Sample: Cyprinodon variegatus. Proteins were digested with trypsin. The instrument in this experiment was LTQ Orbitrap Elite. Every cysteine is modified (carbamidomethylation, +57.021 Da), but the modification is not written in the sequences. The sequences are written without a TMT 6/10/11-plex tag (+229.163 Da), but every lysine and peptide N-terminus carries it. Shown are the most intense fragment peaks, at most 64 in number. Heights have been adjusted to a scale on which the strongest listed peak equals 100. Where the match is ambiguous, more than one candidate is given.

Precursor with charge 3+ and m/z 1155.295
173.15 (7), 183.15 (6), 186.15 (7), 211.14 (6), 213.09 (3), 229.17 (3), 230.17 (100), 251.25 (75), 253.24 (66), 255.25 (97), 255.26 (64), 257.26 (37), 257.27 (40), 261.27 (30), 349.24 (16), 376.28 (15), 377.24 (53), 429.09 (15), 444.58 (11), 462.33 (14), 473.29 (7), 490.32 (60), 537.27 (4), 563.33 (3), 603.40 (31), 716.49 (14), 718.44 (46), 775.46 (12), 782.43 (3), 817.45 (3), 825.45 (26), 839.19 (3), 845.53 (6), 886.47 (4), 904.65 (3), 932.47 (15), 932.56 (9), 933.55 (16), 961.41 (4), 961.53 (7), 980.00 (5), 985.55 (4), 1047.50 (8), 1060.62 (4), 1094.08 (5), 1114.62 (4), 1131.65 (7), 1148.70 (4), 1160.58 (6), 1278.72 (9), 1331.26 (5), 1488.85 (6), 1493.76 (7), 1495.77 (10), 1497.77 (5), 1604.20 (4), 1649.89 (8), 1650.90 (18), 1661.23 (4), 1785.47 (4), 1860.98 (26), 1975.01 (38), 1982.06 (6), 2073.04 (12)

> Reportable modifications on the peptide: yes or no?
No reportable modification.

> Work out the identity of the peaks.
[(230.17, "cleaved tag"), (349.24, "a1"), (376.28, "y1"), (377.24, "b1"), (462.33, "a2"), (473.29, "y2-NH3"), (490.32, "b2"), (537.27, "int. PDNPI"), (603.40, "b3"), (716.49, "y4"), (718.44, "b4"), (775.46, "b5"), (825.45, "b10^2"), (845.53, "y5"), (932.56, "y6"), (961.53, "b6"), (980.00, "b13-NH3^2"), (1060.62, "y7"), (1114.62, "y8-NH3"), (1131.65, "y8"), (1278.72, "y9"), (1488.85, "y11"), (1649.89, "b10"), (2073.04, "b14")]

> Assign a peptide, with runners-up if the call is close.
FIIDGWSEKDPDNPIFAQSELLNK, probability 99%

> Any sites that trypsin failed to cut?
1, on the C-terminal side of K9.